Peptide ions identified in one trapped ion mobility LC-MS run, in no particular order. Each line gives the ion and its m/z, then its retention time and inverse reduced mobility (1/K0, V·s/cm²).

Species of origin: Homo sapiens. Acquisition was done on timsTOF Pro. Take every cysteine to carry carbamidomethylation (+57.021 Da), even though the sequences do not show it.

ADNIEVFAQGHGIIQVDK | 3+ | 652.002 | 62.5 min | 0.900
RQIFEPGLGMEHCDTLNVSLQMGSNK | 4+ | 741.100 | 67.6 min | 1.003
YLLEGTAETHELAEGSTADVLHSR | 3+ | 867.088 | 59.0 min | 1.124
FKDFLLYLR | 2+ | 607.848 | 72.4 min | 0.960
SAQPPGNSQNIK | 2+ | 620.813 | 17.8 min | 0.920
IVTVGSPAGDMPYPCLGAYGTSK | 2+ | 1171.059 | 72.5 min | 1.281
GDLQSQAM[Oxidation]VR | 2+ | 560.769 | 24.4 min | 0.864
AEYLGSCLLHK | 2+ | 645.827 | 44.5 min | 0.957
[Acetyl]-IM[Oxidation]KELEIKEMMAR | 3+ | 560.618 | 22.2 min | 0.852
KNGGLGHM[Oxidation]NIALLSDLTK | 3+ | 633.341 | 55.0 min | 0.861
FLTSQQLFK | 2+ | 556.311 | 56.7 min | 0.884
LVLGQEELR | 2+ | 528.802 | 46.0 min | 0.890
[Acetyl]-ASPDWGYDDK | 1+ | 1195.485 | 50.9 min | 1.228
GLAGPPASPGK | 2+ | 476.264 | 25.9 min | 0.795
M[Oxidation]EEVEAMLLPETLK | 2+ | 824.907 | 75.6 min | 1.058
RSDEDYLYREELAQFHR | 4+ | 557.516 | 50.6 min | 0.837
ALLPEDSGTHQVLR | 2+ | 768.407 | 43.5 min | 1.041
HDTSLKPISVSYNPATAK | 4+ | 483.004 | 41.5 min | 0.841
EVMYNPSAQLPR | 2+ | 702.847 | 49.8 min | 1.000
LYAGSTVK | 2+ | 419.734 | 20.1 min | 0.780
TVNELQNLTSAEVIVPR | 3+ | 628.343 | 74.7 min | 0.905
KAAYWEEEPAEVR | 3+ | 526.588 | 39.5 min | 0.833
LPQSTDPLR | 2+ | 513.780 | 35.1 min | 0.858
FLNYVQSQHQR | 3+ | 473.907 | 30.6 min | 0.783
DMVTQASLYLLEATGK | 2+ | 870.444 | 96.7 min | 1.089
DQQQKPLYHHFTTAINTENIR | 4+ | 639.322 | 44.4 min | 0.911
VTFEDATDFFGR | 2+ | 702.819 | 75.9 min | 0.966
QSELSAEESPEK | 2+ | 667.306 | 25.0 min | 0.935
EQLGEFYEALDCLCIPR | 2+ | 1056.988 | 95.1 min | 1.177
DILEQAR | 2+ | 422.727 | 30.7 min | 0.806
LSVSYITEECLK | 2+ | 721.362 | 60.2 min | 1.003
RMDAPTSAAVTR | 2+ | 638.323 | 24.9 min | 0.934
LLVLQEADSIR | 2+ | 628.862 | 72.0 min | 0.950
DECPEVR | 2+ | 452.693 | 18.4 min | 0.797
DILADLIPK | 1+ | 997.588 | 85.0 min | 1.071
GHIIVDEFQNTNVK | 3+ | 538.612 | 45.4 min | 0.818
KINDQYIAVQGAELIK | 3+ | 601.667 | 58.1 min | 0.911
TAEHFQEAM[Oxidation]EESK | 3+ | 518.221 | 18.9 min | 0.781
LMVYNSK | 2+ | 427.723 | 26.6 min | 0.773
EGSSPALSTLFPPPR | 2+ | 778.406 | 68.5 min | 1.025
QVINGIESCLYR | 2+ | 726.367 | 56.2 min | 0.985
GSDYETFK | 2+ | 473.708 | 26.9 min | 0.807
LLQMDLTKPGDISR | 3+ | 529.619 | 55.2 min | 0.796
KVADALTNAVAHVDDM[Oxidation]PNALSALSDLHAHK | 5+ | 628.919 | 69.7 min | 0.906
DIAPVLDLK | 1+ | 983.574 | 76.5 min | 1.117
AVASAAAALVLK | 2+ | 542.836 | 56.0 min | 0.939
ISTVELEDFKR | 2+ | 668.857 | 46.5 min | 0.997
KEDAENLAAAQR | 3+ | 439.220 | 20.4 min | 0.759
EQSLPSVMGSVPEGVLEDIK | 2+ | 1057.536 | 89.5 min | 1.178
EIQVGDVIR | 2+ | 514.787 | 49.2 min | 0.850
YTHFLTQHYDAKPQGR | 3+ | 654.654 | 27.8 min | 0.882
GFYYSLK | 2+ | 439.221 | 46.0 min | 0.805
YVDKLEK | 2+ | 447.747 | 14.8 min | 0.827
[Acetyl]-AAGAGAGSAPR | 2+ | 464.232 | 22.7 min | 0.835
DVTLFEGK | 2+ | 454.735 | 47.4 min | 0.798
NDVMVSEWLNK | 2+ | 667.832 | 62.7 min | 0.960
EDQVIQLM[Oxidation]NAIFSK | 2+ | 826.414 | 74.2 min | 1.062
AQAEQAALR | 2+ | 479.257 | 17.1 min | 0.800
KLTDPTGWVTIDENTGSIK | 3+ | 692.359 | 66.0 min | 0.882